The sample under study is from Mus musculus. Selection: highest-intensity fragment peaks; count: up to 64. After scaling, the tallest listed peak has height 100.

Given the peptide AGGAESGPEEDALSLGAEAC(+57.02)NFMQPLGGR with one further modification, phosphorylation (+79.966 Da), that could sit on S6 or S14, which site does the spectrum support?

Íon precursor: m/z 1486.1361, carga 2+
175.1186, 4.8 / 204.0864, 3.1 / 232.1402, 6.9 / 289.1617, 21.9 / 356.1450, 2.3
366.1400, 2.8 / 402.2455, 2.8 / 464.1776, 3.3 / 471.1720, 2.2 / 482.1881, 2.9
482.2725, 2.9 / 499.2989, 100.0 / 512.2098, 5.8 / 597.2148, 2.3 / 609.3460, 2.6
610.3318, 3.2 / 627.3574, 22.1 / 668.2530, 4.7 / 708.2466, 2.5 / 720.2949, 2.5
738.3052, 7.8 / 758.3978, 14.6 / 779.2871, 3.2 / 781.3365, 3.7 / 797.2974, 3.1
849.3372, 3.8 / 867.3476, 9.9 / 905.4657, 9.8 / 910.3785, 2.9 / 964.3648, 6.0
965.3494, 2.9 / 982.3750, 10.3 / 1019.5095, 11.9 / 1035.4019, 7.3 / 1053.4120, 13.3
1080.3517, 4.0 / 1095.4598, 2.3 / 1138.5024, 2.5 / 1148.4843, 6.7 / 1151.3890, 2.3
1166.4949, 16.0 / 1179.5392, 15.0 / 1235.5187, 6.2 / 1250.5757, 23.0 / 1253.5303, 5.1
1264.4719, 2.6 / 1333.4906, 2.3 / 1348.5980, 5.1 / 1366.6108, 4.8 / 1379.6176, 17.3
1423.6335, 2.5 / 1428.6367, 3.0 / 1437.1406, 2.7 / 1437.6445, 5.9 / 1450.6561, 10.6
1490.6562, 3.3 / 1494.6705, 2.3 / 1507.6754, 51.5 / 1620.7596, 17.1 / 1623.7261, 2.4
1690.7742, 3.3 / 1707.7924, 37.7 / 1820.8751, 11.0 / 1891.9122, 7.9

Modification at S6 explains y(16) at 1707.7924, y(17) at 1820.8751 and y(18) at 1891.9122; modification at S14 does not. S6 bears the modification, and the peptide is AGGAES(+79.97)GPEEDALSLGAEAC(+57.02)NFMQPLGGR.

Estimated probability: 0.99
Ion assignments:
175.1186 y(1)
232.1402 y(2)
289.1617 y(3)
356.1450 int(PEE)
402.2455 y(4)
471.1720 int(PEED)
482.2725 y(5)-NH3
499.2989 y(5)
512.2098 b(7)-H3PO4
610.3318 y(6)-NH3
627.3574 y(6)
738.3052 b(9)-H3PO4
758.3978 y(7)
867.3476 b(10)-H3PO4
905.4657 y(8)
982.3750 b(11)-H3PO4
1019.5095 y(9)
1053.4120 b(12)-H3PO4
1080.3517 b(11)
1151.3890 b(12)
1166.4949 b(13)-H3PO4
1179.5392 y(10)
1250.5757 y(11)
1253.5303 b(14)-H3PO4
1264.4719 b(13)
1333.4906 b(14)-H2O
1366.6108 b(15)-H3PO4
1379.6176 y(12)
1423.6335 b(16)-H3PO4
1437.1406 p-H3PO4 2+
1437.6445 p-H3PO4 2+ isotope
1450.6561 y(13)
1490.6562 y(14)-NH3
1494.6705 b(17)-H3PO4
1507.6754 y(14)
1620.7596 y(15)
1623.7261 b(18)-H3PO4
1690.7742 y(16)-NH3
1707.7924 y(16)
1820.8751 y(17)
1891.9122 y(18)